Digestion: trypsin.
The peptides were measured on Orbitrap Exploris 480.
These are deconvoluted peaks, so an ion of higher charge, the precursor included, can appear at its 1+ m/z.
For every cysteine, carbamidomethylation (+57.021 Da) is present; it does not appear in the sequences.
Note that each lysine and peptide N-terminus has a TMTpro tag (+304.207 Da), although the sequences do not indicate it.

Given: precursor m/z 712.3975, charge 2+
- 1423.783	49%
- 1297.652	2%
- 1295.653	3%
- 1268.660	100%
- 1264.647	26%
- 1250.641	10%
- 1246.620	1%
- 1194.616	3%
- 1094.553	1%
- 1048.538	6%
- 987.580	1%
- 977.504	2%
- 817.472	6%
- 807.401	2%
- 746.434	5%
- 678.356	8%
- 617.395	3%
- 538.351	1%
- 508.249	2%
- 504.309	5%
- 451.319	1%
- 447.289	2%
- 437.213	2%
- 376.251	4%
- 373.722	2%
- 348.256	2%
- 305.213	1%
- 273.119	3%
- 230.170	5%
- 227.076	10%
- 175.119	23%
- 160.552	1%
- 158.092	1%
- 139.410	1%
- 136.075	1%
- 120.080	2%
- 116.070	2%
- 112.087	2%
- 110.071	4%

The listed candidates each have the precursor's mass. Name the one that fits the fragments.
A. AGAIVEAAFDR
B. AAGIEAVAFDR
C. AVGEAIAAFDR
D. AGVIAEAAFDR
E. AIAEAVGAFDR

AAGIEAVAFDR, option B. Matched b and y ions stand at 9 for A, 14 for B, 6 for C, 6 for D and 6 for E.

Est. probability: 99%
Peak assignments:
mz,ion
175.12,y1
437.21,y3
508.25,y4
678.36,y6
807.40,y7
977.50,y9
1048.54,y10
376.25,b1
447.29,b2
504.31,b3
617.40,b4
746.43,b5
817.47,b6
987.58,b8
158.09,y1-NH3
273.12,y2-NH3
348.26,a1
1423.78,precursor
112.09,Imm-R-NH3
120.08,Imm-F
305.21,intact tag